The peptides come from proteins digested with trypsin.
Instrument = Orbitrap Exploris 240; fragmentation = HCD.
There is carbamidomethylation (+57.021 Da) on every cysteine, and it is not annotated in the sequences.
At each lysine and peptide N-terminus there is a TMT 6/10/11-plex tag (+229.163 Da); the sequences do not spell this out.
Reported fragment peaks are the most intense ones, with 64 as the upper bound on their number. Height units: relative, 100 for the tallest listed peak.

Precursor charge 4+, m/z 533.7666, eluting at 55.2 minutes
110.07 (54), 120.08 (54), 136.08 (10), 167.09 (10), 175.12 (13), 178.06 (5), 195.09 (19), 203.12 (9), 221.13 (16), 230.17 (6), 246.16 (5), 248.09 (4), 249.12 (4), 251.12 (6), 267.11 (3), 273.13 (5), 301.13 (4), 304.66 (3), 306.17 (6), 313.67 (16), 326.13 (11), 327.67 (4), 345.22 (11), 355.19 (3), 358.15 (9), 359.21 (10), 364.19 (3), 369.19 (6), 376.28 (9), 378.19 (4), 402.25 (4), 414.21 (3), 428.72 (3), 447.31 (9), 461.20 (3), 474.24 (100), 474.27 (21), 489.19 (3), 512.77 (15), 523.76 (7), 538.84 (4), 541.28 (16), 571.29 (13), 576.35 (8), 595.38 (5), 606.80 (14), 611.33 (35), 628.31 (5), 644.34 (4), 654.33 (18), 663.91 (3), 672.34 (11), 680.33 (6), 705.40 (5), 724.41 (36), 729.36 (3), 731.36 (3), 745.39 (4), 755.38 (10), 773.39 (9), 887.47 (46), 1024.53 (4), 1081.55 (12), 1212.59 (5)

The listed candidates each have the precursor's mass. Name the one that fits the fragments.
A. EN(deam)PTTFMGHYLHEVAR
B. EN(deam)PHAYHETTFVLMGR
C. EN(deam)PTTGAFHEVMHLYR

EN(deam)PTTFMGHYLHEVAR, listed as A. b and y ions matched: 20 for A, 4 for B and 7 for C.

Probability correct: 0.99
Fragment annotation:
110.07  immonium H
120.08  immonium F
136.08  immonium Y
167.09  internal GH-CO
175.12  y1
195.09  internal GH
221.13  internal TF-CO
230.17  cleaved tag
246.16  y2
249.12  internal TF
267.11  internal HE
273.13  internal HY-CO
301.13  internal HY
306.17  y5++
326.13  internal MGH
345.22  y3
358.15  internal GHY
359.21  b1
414.21  internal HYL
474.24  b2
474.27  y4
489.19  internal MGHY
512.77  y8++
541.28  y9++
571.29  b3
606.80  y10++
611.33  y5
644.34  a4
654.33  b4-H2O
672.34  b4
680.33  y11++
724.41  y6
745.39  a5
755.38  b5-H2O
773.39  b5
887.47  y7
1024.53  y8
1081.55  y9
1212.59  y10